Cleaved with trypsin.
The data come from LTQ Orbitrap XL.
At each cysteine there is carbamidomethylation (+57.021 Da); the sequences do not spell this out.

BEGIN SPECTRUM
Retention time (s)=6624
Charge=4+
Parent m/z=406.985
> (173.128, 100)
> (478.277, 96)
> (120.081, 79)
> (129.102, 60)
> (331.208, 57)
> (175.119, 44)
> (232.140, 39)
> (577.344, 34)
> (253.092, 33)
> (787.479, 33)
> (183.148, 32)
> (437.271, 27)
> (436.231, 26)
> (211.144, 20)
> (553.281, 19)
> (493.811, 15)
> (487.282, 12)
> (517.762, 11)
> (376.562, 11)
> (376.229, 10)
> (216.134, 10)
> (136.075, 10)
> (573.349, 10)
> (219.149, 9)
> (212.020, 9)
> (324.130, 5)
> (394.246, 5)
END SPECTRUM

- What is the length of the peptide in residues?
  Its length is 15 residues.

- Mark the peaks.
    120.081 immonium F
  173.128 a2
  175.119 y1
  183.148 int(PL-CO)
  211.144 int(PL)
  216.134 int(SK)
  232.140 y2
  253.092 int(DH)
  324.130 int(DHA)
  331.208 y3
  394.246 y7^2+
  478.277 y4
  577.344 y5
  787.479 y7

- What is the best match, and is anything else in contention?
  SLDHAVSKPLVFVGR
Confidence: near certain
Alternative assignments: none in contention

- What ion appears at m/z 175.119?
  The peak at m/z 175.119 is assigned to y1, which represents the last residue (R), charge 1+.

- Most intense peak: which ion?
  The peak at m/z 173.128 is the ion a2, which here means the first 2 residues (SL), charge 1+, minus CO.